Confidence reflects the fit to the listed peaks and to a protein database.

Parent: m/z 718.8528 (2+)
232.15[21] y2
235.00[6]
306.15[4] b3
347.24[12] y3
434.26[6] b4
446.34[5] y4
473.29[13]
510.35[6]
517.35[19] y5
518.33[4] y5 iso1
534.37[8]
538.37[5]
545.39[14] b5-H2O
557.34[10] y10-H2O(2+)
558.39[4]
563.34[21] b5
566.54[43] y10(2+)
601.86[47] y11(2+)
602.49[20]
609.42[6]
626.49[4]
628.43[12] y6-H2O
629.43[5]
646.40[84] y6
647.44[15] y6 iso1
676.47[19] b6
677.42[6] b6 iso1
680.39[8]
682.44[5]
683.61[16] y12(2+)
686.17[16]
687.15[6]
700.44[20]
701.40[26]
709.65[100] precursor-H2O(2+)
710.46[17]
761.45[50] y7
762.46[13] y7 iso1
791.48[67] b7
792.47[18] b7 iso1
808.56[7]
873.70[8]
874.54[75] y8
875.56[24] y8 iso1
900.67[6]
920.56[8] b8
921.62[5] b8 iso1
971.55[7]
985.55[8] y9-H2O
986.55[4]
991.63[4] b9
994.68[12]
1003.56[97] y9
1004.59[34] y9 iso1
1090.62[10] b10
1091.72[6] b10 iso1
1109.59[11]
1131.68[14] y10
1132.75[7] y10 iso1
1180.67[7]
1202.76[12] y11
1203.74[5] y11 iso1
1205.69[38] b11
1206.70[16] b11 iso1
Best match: AYAKELDEAVDGR
Probability correct: 99%
PTMs: none
Formula: C61H97N17O23
Precursor mass error: -2.3 ppm
Bond coverage: 11 of 12
From protein: Glutamyl-tRNA(Gln) amidotransferase subunit A (gatA, O06491)
Protein positions: 53-65
Protein's organism: Bacillus subtilis
Order not shown by the fragments: G12-R13

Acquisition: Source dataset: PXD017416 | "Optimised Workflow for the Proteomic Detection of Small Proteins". The sample derives from Bacillus subtilis subsp. subtilis str. 168. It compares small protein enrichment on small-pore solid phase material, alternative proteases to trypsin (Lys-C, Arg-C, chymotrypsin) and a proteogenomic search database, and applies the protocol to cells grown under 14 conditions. The sample: strain: 168 trp+; material: cells (intracellular proteins); extract: Arg-C digest; method: LTQ Orbitrap Elite, CID. Proteolysis was carried out with trypsin. Fragmented by CID. Fragment masses are of low resolution, good to about 0.5 m/z.